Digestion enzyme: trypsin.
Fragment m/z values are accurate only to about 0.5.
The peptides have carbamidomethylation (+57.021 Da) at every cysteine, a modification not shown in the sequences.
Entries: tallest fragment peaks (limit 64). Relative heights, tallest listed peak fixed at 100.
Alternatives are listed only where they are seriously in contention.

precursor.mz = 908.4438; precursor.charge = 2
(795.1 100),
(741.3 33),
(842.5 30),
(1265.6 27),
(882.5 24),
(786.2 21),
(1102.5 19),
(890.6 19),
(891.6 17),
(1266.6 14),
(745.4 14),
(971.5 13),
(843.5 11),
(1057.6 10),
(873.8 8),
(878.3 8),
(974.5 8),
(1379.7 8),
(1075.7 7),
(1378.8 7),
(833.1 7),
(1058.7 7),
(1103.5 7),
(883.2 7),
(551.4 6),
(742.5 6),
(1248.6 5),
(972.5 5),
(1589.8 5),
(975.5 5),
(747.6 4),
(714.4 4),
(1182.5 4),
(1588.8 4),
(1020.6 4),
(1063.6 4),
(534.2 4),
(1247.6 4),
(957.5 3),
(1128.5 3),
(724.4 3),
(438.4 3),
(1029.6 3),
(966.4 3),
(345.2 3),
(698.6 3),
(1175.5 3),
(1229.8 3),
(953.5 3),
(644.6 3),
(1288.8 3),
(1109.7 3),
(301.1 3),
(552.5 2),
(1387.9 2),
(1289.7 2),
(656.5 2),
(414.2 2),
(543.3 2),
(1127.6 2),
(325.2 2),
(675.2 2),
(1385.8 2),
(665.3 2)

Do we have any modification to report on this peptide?
Reportable modification: yes; a heavy SILAC label on R14.

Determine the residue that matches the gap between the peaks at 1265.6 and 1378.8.
The observed gap, 113.2, agrees with the residue mass of leucine or isoleucine (L/I), 113.1.

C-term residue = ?
Asparagine, written N.

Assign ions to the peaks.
[(325.2, "b3"), (414.2, "y3"), (438.4, "b4"), (543.3, "y4"), (551.4, "b5"), (552.5, "b5 iso1"), (714.4, "b6"), (724.4, "y6-NH3"), (741.3, "y6"), (742.5, "y6 iso1"), (786.2, "y13-H2O^2"), (795.1, "y13^2"), (842.5, "y7"), (843.5, "y7 iso1"), (953.5, "y8-H2O"), (957.5, "b8-NH3"), (971.5, "y8"), (972.5, "y8 iso1"), (974.5, "b8"), (975.5, "b8 iso1"), (1057.6, "b9-H2O"), (1075.7, "b9"), (1102.5, "y9"), (1103.5, "y9 iso1"), (1247.6, "y10-H2O"), (1248.6, "y10-NH3"), (1265.6, "y10"), (1266.6, "y10 iso1"), (1378.8, "y11"), (1385.8, "b12-NH3"), (1588.8, "y13"), (1589.8, "y13 iso1")]

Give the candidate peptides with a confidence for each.
INPIIYMETPTEDR[+10.0083]N
Reliability: 0.99
Other possibilities: none in contention